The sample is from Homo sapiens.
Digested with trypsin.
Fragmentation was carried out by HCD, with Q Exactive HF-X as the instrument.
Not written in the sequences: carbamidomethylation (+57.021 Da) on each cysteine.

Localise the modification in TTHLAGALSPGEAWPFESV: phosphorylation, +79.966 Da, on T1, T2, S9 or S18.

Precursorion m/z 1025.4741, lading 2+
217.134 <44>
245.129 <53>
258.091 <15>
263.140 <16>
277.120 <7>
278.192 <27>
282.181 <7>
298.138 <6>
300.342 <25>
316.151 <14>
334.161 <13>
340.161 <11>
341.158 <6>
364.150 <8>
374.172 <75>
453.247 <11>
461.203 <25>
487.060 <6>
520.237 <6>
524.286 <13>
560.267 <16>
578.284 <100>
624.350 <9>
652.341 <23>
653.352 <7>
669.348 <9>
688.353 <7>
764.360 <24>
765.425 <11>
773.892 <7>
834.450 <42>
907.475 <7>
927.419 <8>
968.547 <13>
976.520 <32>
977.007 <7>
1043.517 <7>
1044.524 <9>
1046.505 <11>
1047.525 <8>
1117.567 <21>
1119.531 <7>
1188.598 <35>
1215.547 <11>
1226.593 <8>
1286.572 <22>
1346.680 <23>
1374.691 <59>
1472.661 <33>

Ion(s) b5 at 524.286, b7 at 652.341 and b8 at 765.425: match for S9, no match for T2. It is S9, and not T1, that fits b5 at 524.286, b7 at 652.341 and b8 at 765.425. The assignment to S9 agrees with y5 at 578.284, y6 at 764.360 and b14 at 1472.661, while the assignment to S18 does not. S9 carries the modification: TTHLAGALS[Phospho]PGEAWPFESV.

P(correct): 0.99
Assigned peaks: int. PF-CO 217.13 | int. PF 245.13 | int. FE 277.12 | y3-H2O 316.15 | y3 334.16 | b3 340.16 | int. FES 364.15 | int. PFE 374.17 | b4 453.25 | int. PFES 461.20 | b5 524.29 | y5-H2O 560.27 | y5 578.28 | a7 624.35 | b7 652.34 | y6 764.36 | b8 765.43 | b9-H3PO4 834.45 | b12-H3PO4 1117.57 | b13-H3PO4 1188.60 | b12 1215.55 | b13 1286.57 | b14-H3PO4 1374.69 | b14 1472.66